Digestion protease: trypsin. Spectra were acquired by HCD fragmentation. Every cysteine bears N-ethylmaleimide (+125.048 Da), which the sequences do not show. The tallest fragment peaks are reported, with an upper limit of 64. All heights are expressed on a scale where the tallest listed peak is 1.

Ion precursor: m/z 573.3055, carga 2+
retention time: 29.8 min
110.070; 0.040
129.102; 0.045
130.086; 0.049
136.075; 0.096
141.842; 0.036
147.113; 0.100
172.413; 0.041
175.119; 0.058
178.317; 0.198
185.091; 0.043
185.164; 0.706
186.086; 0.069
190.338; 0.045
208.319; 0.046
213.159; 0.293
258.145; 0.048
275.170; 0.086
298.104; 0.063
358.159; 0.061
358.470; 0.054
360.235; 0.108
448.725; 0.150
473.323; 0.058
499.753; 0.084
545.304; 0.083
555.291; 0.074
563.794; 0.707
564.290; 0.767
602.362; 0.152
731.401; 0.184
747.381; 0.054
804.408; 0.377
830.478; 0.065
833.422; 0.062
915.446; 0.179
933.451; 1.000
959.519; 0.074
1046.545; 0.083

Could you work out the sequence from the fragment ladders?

The precursor has m/z 573.3055 and charge 2+, which gives a neutral mass of 1144.596 Da.

For the y series, read from the C-terminus and start from water plus a proton (19.018):
y1 147.113: +128.095 = K
y2 275.170: +128.057 = Q
y? 747.381: +472.211 = an unassigned stretch
y? 804.408: +57.027 = G
y? 933.451: +129.043 = E
y? 1046.545: +113.094 = L/I
From the last y ion to the whole peptide (MH+): 99.06 = V

Sequence with mass gaps: VLEG[472.211]QK. Each L may be isoleucine.

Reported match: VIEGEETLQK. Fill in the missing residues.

472.211 = EETL (calculated 472.217)
Peptide mass: 1144.598 Da (calculated).

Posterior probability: 99%
What each peak is: 147.11 y1, 275.17 y2, 747.38 y6, 804.41 y7, 933.45 y8, 1046.55 y9, 213.16 b2, 129.10 y1-H2O, 130.09 y1-NH3, 258.15 y2-NH3, 915.45 y8-H2O, 185.16 a2